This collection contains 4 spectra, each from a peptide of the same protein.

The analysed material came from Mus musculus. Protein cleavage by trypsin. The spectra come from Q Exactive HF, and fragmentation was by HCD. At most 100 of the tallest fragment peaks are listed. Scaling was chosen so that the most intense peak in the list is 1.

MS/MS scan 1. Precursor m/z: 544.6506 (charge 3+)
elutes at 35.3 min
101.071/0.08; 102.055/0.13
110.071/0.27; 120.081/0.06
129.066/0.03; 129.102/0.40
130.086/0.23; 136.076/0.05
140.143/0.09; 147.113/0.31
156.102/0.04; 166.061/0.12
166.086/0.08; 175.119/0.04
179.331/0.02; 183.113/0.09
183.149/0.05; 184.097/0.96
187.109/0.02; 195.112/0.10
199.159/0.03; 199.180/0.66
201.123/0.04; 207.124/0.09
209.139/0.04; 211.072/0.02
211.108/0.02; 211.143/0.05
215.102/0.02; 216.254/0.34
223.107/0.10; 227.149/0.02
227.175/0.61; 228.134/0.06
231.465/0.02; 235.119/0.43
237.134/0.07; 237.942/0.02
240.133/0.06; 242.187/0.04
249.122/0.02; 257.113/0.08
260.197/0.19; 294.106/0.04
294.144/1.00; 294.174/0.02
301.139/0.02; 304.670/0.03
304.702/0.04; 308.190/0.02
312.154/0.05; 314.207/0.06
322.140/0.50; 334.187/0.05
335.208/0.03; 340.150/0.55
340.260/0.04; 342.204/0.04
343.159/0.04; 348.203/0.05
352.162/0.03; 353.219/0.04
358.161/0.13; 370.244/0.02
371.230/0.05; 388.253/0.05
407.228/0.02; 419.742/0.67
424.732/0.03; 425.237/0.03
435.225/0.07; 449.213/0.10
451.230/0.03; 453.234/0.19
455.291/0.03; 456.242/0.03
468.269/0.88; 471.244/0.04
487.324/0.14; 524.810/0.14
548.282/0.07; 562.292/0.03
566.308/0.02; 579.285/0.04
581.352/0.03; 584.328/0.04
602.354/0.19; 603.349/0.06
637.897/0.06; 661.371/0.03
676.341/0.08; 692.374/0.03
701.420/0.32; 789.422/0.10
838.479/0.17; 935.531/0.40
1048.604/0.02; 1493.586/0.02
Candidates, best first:
  EK[+100.0160]LILPHVDVQLK (confidence 99%)
Identified fragments:
101.071 → immonium Q
102.055 → a1
110.071 → immonium H
129.102 → y1-H2O
130.086 → y1-NH3
147.113 → y1
242.187 → y2-H2O
260.197 → y2
334.187 → internal-PHV
340.150 → b2-H2O
340.260 → internal-LIL
342.204 → y6-H2O++
343.159 → internal-DVQ
348.203 → internal-LPH
352.162 → internal-HVD
358.161 → b2
370.244 → y3-H2O
371.230 → y3-NH3
388.253 → y3
419.742 → y7++
449.213 → internal-PHVD
451.230 → internal-HVDV
453.234 → b3-H2O
456.242 → internal-DVQL
468.269 → y8++
471.244 → b3
487.324 → y4
524.810 → y9++
548.282 → internal-PHVDV
581.352 → y10++
584.328 → b4
602.354 → y5
637.897 → y11++
676.341 → internal-PHVDVQ
701.420 → y6
838.479 → y7
935.531 → y8

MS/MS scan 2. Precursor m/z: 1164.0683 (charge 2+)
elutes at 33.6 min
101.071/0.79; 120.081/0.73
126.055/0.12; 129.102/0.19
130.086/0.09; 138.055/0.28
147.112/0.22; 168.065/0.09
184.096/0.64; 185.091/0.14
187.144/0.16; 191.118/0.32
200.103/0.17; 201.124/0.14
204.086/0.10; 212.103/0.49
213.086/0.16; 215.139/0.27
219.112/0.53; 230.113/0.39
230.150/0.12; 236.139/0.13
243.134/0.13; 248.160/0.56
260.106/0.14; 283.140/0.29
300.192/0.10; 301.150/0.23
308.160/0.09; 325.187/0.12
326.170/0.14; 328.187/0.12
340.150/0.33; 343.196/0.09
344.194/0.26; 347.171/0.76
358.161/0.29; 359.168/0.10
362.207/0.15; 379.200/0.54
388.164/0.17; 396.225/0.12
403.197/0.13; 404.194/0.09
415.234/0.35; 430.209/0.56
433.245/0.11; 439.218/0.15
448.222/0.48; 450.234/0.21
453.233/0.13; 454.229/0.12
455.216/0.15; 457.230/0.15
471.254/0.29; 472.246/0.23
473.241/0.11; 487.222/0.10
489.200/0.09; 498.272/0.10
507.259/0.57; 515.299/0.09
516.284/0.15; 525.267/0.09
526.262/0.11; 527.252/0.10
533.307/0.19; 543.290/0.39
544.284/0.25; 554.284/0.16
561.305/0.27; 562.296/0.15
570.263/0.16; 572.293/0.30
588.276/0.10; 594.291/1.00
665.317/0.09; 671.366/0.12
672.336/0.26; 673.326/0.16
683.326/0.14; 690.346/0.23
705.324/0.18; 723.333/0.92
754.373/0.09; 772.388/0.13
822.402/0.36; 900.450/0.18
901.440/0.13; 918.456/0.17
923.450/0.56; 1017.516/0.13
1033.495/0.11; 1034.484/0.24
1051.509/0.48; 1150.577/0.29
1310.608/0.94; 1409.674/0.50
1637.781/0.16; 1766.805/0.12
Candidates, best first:
  FAQTLEK[+100.0160]VC[+57.0215]VQTVESGAMTK (confidence 99%)
Identified fragments:
101.071 → immonium Q
120.081 → immonium F
129.102 → y1-H2O
130.086 → y1-NH3
147.112 → y1
187.144 → internal-TL-CO
191.118 → a2
200.103 → internal-AQ
201.124 → internal-TV
212.103 → internal-QT-H2O
215.139 → internal-TL
219.112 → b2
230.113 → internal-QT
230.150 → y2-H2O
243.134 → internal-LE
248.160 → y2
260.106 → internal-VC[+57.0215]
283.140 → internal-AQT-H2O
300.192 → internal-K[+100.0160]V-CO
301.150 → internal-AQT
325.187 → internal-QTL-H2O
328.187 → internal-K[+100.0160]V
340.150 → internal-EK[+100.0160]-H2O
343.196 → internal-QTL
347.171 → b3
358.161 → internal-EK[+100.0160]
379.200 → y3
388.164 → internal-C[+57.0215]VQ
430.209 → b4-H2O
439.218 → internal-EK[+100.0160]V-H2O
448.222 → b4
450.234 → y4
457.230 → internal-EK[+100.0160]V
507.259 → y5
526.262 → y10++
533.307 → a5
543.290 → b5-H2O
561.305 → b5
572.293 → internal-TLEK[+100.0160]
594.291 → y6
672.336 → b6-H2O
690.346 → b6
705.324 → y7-H2O
723.333 → y7
822.402 → y8
900.450 → b7-H2O
918.456 → b7
923.450 → y9
1017.516 → b8
1033.495 → y10-H2O
1034.484 → y10-NH3
1051.509 → y10
1150.577 → y11
1310.608 → y12
1409.674 → y13
1637.781 → y14

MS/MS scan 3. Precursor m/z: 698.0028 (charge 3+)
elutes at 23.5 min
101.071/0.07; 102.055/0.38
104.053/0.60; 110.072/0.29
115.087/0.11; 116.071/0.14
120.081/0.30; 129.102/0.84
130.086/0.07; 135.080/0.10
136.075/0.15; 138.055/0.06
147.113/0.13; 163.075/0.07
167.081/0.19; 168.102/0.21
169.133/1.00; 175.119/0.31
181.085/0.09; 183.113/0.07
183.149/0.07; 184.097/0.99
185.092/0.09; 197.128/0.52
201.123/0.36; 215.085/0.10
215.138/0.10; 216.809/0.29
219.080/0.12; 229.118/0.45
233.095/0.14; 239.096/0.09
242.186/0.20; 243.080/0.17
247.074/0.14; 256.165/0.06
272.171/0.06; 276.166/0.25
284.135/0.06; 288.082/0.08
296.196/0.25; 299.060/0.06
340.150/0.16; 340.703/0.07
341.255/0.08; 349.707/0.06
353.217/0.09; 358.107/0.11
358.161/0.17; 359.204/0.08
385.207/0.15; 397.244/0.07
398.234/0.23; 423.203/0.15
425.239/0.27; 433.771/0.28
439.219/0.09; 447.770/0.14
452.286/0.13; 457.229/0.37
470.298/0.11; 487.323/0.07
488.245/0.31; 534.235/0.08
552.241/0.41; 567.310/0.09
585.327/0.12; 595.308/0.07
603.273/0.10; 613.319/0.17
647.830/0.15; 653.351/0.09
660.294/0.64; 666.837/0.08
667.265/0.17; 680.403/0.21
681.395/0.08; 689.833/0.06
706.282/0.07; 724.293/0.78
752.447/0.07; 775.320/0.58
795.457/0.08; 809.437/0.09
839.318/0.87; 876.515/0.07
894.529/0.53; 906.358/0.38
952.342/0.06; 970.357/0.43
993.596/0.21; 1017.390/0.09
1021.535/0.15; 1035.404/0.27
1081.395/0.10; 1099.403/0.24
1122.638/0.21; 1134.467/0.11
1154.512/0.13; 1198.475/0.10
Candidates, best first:
  IKVEK[+100.0160]PVVEMDGDEM[+15.9949]TR (confidence 99%)
Identified fragments:
102.055 → immonium E
104.053 → immonium M
175.119 → y1
242.186 → b2
276.166 → y2
288.082 → internal-DGD
296.196 → internal-PVV
340.703 → b5-H2O++
341.255 → b3
349.707 → b5++
359.204 → y3-CH4SO
398.234 → b6++
423.203 → y3
425.239 → internal-K[+100.0160]PV
439.219 → internal-VEK[+100.0160]-H2O
447.770 → b7++
452.286 → b4-H2O
457.229 → internal-VEK[+100.0160]
470.298 → b4
488.245 → y4-CH4SO
534.235 → y4-H2O
552.241 → y4
585.327 → internal-KVEK[+100.0160]
603.273 → y5-CH4SO
660.294 → y6-CH4SO
667.265 → y5
680.403 → b5-H2O
706.282 → y6-H2O
724.293 → y6
775.320 → y7-CH4SO
795.457 → b6
839.318 → y7
876.515 → b7-H2O
894.529 → b7
906.358 → y8-CH4SO
952.342 → y8-H2O
970.357 → y8
993.596 → b8
1035.404 → y9-CH4SO
1081.395 → y9-H2O
1099.403 → y9
1122.638 → b9
1134.467 → y10-CH4SO
1198.475 → y10

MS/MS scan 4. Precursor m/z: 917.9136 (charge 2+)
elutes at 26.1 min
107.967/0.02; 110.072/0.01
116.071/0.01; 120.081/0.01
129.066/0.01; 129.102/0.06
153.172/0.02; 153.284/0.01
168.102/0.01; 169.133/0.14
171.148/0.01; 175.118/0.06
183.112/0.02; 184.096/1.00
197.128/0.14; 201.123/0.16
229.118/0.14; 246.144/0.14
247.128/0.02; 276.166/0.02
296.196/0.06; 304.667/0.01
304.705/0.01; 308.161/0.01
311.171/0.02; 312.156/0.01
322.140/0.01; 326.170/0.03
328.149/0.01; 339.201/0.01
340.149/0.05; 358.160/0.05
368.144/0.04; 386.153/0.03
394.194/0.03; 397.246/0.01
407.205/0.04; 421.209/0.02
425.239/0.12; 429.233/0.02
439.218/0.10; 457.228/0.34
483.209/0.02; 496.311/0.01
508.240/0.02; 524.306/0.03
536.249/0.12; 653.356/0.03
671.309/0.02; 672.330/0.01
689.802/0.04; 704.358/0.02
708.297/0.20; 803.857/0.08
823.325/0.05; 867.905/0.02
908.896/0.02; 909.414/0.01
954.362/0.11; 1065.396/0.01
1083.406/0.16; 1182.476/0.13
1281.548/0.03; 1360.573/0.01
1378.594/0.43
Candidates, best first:
  VEK[+100.0160]PVVEMDGDEMTR (confidence 99%)
Identified fragments:
169.133 → internal-PV-CO
175.118 → y1
197.128 → internal-PV
201.123 → a2
229.118 → b2
276.166 → y2
296.196 → internal-PVV
326.170 → internal-K[+100.0160]P
340.149 → internal-EK[+100.0160]-H2O
358.160 → internal-EK[+100.0160]
407.205 → y3
425.239 → internal-K[+100.0160]PV
429.233 → a3
439.218 → b3-H2O
457.228 → b3
524.306 → internal-K[+100.0160]PVV
536.249 → y4
653.356 → b5
671.309 → internal-PVVEMD
689.802 → y12++
708.297 → y6
803.857 → y13++
823.325 → y7
954.362 → y8
1065.396 → y9-H2O
1083.406 → y9
1182.476 → y10
1281.548 → y11
1360.573 → y12-H2O
1378.594 → y12

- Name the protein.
  Isocitrate dehydrogenase [NADP], mitochondrial (Idh2, P54071).

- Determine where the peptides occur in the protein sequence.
  IKVEKPVVEMDGDEMTR (44-60), VEKPVVEMDGDEMTR (46-60), EKLILPHVDVQLK (68-80), FAQTLEKVCVQTVESGAMTK (394-413).

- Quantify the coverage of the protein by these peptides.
  50 of its 452 residues (11%).